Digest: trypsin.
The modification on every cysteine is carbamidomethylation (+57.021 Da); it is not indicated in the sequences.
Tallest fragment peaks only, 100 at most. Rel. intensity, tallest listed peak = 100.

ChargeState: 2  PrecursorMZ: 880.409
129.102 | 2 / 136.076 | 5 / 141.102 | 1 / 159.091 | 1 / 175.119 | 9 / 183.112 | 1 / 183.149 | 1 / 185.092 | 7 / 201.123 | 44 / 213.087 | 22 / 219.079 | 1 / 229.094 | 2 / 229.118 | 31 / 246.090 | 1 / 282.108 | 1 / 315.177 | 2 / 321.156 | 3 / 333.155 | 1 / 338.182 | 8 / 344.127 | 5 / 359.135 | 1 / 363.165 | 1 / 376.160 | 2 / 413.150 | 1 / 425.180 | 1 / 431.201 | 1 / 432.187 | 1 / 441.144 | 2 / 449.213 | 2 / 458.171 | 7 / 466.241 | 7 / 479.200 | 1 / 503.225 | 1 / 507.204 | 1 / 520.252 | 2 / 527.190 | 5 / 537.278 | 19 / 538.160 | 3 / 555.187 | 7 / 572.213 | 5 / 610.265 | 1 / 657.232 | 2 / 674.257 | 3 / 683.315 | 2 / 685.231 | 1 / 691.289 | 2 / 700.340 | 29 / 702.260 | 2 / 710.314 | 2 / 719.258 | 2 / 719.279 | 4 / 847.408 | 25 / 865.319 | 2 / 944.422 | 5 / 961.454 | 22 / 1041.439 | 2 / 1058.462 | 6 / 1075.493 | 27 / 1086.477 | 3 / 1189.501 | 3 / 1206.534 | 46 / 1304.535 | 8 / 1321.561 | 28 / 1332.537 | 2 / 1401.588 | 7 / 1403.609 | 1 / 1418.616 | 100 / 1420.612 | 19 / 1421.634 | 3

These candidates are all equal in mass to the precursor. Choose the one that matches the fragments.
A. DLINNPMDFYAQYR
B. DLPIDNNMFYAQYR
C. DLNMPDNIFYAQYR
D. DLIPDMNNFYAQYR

(D)
The b and y ions that match come to 8 for A, 9 for B, 7 for C and 12 for D.

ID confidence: 99%
Explained peaks: {"imm. Y": 136.08, "y1+": 175.12, "internal-PD-CO": 185.09, "a2+": 201.12, "internal-PD": 213.09, "internal-NN": 229.09, "b2+": 229.12, "internal-MN": 246.09, "y2-NH3+": 321.16, "y2+": 338.18, "internal-PDM": 344.13, "internal-YAQ": 363.17, "internal-NNF": 376.16, "internal-NFY": 425.18, "y3-NH3+": 449.21, "internal-PDMN": 458.17, "y3+": 466.24, "internal-MNNF": 507.20, "y4-NH3+": 520.25, "y4+": 537.28, "internal-PDMNN": 572.21, "y5-NH3+": 683.32, "y5+": 700.34, "internal-PDMNNF": 719.28, "y6+": 847.41, "y7-NH3+": 944.42, "y7+": 961.45, "y8-NH3+": 1058.46, "y8+": 1075.49, "y9-NH3+": 1189.50, "y9+": 1206.53, "y10-NH3+": 1304.54, "y10+": 1321.56, "y11-NH3+": 1401.59, "y11+": 1418.62}